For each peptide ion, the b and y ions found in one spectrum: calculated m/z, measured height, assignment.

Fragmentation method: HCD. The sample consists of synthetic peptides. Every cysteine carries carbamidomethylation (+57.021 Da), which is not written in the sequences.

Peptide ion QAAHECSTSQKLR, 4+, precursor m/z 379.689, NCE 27
175.119 35 y1
200.103 5 b2
288.203 69 y2
316.198 33 y5^2
366.722 29 y6^2
410.238 55 y7^2
415.872 55 y10^3
416.298 69 y3
439.551 100 y11^3
463.230 32 y12^3
490.253 20 y8^2
537.242 29 b5
544.357 43 y4
554.774 49 y9^2
623.304 8 y10^2
631.389 53 y5
732.436 17 y6
819.468 8 y7

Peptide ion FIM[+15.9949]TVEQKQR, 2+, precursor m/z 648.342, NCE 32
175.119 41 y1
261.160 44 b2
303.178 16 y2
394.225 8 y6^2
408.195 31 b3
431.272 13 y3
444.749 5 y7^2
518.266 87 y8^2
559.331 31 y4
574.808 23 y9^2
688.374 87 y5
787.442 45 y6
888.490 100 y7
1035.525 60 y8

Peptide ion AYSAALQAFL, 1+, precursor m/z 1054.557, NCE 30
132.102 6 y1
235.108 19 b2
279.170 24 y2
322.140 38 b3
350.207 5 y3
393.177 48 b4
464.214 100 b5
478.266 25 y4
577.298 50 b6
705.357 28 b7
776.394 43 b8

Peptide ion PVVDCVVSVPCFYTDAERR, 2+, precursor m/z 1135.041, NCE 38
175.119 79 y1
197.128 100 b2
296.197 47 b3
331.220 29 y2
411.224 88 b4
531.300 66 y4
571.254 57 b5
646.327 5 y5
657.798 33 y10^2
670.323 46 b6
707.333 13 y11^2
750.849 6 y12^2
769.391 24 b7
800.383 7 y13^2
856.423 6 b8
929.932 100 y15^2
987.446 7 y16^2
1036.980 15 y17^2
1314.590 36 y10

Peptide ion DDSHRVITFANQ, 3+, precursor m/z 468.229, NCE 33
147.076 43 y1
231.061 6 b2
261.119 4 y2
306.130 9 b5^2
355.664 24 b6^2
412.206 37 b7^2
455.152 3 b4
462.730 100 b8^2
536.265 50 b9^2
571.783 29 b10^2
611.253 10 b5
628.805 7 b11^2
710.322 13 b6
823.406 14 b7
924.453 14 b8
1071.522 6 b9
1142.559 6 b10

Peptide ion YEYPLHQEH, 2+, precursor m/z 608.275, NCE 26
156.077 35 y1
293.113 82 b2
380.690 20 y6^2
413.178 6 y3
456.177 15 b3
462.222 71 y7^2
526.743 6 y8^2
550.237 16 y4
553.229 2 b4
663.321 9 y5
760.374 100 y6
923.437 42 y7
931.431 3 b7
1052.480 6 y8
1060.473 17 b8

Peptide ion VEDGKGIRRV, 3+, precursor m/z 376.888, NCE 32
229.118 6 b2
274.187 3 y2
300.701 3 y5^2
364.748 4 y6^2
393.259 100 y7^2
450.772 57 y8^2
506.288 21 b9^2
515.294 89 y9^2
600.394 2 y5
785.510 1 y7

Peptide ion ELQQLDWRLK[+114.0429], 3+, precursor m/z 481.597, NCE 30
243.134 22 b2
261.156 54 y1
265.674 2 y3^2
358.714 27 y4^2
371.193 15 b3
374.240 36 y2
416.227 28 y5^2
472.769 27 y6^2
530.341 68 y3
536.799 6 y7^2
591.817 75 b9^2
612.335 4 b5
716.420 100 y4
727.362 2 b6
831.447 94 y5
944.531 27 y6
1072.590 3 y7

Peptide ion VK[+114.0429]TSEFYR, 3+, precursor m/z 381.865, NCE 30
171.610 1 b2^2
175.119 36 y1
243.129 4 y3^2
338.182 77 y2
342.214 9 b2
443.261 7 b3
485.251 100 y3
530.293 4 b4
614.293 35 y4
659.336 5 b5
701.325 25 y5
802.373 23 y6
969.468 1 b7

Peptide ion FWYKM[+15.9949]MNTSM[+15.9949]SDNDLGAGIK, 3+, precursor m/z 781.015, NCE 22
147.113 15 y1
159.113 12 y3^2
317.218 10 y3
334.155 67 b2
445.277 12 y5
497.218 10 b3
559.744 15 b8^2
568.766 27 y11^2
603.260 22 b9^2
612.282 22 y12^2
662.806 25 y13^2
676.777 18 b10^2
719.828 10 y14^2
720.293 10 b11^2
787.431 25 y8
858.865 8 y16^2
892.342 12 b14^2
902.458 30 y9
922.913 32 y17^2
989.490 85 y10
1004.445 100 y18^2
1017.432 12 b7
1097.484 10 y19^2
1118.480 15 b8
1136.525 25 y11
1223.557 15 y12

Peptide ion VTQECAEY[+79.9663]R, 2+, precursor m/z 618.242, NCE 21
175.119 4 y1
201.123 16 b2
329.182 8 b3
389.633 3 y5^2
418.149 16 y2
458.225 19 b4
518.184 100 y7^2
547.191 15 y3
568.708 55 y8^2
689.292 5 b6
778.259 33 y5
818.335 4 b7
907.302 37 y6
1035.360 12 y7
1061.365 2 b8
1136.408 3 y8